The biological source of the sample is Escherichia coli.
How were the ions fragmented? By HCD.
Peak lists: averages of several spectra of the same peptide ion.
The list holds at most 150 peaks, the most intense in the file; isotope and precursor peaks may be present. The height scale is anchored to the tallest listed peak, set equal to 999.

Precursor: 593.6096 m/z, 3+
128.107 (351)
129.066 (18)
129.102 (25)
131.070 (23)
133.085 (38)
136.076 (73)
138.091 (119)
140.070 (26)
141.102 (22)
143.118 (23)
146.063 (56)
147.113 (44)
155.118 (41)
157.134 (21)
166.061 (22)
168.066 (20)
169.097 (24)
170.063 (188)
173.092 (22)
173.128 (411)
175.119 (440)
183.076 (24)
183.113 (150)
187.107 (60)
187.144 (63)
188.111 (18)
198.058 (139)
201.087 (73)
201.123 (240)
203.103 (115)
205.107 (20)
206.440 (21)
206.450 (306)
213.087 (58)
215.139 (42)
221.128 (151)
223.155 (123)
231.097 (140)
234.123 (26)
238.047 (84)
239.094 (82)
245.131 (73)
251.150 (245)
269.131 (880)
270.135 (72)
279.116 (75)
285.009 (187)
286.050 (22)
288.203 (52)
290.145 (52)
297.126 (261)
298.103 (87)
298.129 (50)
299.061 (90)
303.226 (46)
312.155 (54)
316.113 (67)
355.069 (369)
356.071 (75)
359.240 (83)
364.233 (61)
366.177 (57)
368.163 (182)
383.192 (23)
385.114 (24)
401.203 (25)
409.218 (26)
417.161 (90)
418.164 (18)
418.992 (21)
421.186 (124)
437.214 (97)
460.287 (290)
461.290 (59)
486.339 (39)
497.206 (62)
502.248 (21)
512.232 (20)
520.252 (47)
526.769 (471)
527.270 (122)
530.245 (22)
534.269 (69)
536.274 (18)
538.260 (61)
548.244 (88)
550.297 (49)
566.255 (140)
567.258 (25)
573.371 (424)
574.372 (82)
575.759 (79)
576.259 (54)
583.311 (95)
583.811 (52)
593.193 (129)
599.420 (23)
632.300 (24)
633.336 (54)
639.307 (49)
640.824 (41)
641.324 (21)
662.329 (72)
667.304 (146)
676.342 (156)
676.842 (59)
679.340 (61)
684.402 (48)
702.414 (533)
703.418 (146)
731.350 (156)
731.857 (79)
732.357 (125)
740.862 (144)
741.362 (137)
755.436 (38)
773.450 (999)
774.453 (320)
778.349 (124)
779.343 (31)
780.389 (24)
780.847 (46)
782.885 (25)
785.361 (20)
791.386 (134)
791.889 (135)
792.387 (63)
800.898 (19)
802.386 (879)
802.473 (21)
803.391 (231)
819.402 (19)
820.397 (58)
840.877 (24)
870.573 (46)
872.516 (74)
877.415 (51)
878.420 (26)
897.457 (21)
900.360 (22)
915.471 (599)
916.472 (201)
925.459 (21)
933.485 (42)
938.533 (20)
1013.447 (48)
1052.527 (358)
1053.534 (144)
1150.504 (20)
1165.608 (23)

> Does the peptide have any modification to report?
Yes, this peptide carries phosphorylation on H7.

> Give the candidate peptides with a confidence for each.
VTEADIH[Phospho]IASQLMDR
Confidence: 0.99

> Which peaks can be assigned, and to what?
173.128 is a2, 175.119 is y1, 183.113 is b2-H2O, 201.123 is b2, 290.145 is y2, 298.103 is EAD-H2O internal, 312.155 is b3-H2O, 316.113 is EAD internal, 366.177 is y6-H2O^2+, 383.192 is b4-H2O, 401.203 is b4, 417.161 is TEAD internal, 418.164 is TEAD internal isotope, 421.186 is y3, 534.269 is y4, 575.759 is y9^2+, 576.259 is y9^2+ isotope, 632.300 is y10^2+, 662.329 is y5, 731.350 is y6-H2O, 732.357 is y6-H2O isotope, 780.847 is y13-H2O^2+, 802.386 is y7-H2O, 803.391 is y7-H2O isotope, 820.397 is y7, 915.471 is y8-H2O, 916.472 is y8-H2O isotope, 933.485 is y8, 1150.504 is y9

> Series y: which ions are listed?
y1, y2, y3, y4, y5, y7, y8, y9 and y10.

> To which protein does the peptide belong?
Co-chaperone protein DjlA (djlA, P31680), residues 72 to 86.

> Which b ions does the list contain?
b2 and b4.

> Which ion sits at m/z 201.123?
The m/z 201.123 peak is b2, meaning the first 2 residues (VT), charge 1+.